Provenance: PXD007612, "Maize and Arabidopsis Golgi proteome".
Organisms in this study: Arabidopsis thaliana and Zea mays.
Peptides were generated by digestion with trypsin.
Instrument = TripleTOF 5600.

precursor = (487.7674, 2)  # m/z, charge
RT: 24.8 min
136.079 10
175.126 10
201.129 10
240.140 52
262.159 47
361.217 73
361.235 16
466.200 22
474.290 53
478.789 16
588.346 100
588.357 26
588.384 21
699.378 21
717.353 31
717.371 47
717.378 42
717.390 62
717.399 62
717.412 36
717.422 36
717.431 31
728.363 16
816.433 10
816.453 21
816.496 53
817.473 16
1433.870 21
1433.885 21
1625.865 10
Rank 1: GTVENLVSR - 0.99
PTMs: none
Chemical formula: C40H71N13O15
Calculated mass: 973.5193 Da
Share of listed intensity explained: 28%
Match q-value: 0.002
Observed mass: 973.520 Da
Assignments:
361.217  y3
588.346  y5
699.378  y6-H2O
717.390  y6
816.453  y7